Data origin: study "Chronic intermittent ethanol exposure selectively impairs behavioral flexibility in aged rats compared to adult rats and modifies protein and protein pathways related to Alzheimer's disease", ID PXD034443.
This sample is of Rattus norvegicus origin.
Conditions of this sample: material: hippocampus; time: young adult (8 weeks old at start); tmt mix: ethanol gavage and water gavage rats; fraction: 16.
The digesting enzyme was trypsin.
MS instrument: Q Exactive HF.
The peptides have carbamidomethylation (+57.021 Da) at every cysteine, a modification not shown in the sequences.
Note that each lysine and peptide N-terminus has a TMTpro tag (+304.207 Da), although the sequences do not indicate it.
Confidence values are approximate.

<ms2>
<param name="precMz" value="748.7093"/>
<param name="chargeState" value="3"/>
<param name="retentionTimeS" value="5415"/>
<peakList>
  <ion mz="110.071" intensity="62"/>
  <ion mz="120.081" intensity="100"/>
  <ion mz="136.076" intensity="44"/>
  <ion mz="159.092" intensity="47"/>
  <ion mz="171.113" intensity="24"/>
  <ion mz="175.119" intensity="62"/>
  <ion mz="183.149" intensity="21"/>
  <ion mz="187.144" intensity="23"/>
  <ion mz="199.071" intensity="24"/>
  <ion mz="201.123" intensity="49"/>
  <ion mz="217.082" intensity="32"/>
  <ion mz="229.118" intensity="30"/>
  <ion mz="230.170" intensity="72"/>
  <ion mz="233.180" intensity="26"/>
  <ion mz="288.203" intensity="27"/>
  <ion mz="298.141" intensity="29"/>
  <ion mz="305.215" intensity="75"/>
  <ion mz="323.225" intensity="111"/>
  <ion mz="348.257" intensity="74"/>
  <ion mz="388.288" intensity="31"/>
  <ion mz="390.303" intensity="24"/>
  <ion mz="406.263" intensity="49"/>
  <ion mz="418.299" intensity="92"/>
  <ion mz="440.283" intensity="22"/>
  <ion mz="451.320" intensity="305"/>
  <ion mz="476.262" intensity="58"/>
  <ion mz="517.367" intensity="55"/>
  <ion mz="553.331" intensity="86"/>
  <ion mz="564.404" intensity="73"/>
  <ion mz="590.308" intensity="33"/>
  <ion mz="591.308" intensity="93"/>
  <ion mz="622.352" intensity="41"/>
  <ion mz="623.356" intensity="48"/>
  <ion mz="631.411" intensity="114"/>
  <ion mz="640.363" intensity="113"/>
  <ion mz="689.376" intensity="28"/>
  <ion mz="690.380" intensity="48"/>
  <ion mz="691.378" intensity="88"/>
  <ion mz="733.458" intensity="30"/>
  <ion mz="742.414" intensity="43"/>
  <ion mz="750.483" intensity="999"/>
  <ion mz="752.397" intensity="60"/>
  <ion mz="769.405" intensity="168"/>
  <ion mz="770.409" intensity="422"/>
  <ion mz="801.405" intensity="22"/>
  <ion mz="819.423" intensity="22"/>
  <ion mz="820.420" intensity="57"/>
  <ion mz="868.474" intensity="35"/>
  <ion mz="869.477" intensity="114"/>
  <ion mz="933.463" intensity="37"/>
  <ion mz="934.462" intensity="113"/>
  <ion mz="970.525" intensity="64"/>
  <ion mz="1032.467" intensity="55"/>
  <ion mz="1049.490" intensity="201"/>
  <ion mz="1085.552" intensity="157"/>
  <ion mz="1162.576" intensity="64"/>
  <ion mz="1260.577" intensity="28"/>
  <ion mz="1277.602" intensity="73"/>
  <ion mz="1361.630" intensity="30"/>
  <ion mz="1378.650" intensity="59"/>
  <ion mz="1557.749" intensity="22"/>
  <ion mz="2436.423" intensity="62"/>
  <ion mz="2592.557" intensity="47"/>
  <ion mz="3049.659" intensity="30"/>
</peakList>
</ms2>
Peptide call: TFSEVTDLDNEVNGMLR
Certainty: 99%
Alternatives: none
Elemental formula: C89[13C]7H155N23[15N]2O34S; Error: -0.2 ppm; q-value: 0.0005; Protein match: Laminin subunit gamma-1 (Lamc1, F1MAA7); Residues: 1448-1464; Species: Rattus norvegicus; Residues the ladder does not order: T6-E11, G14-M15
Annotated peaks:
769.41 → b4
640.36 → b3
120.08 → imm F
553.33 → b2
305.22 → whole tag
175.12 → y1
476.26 → y4
406.26 → b1
622.35 → b3-H2O
868.47 → b5
590.31 → y5
689.38 → y6
288.20 → y2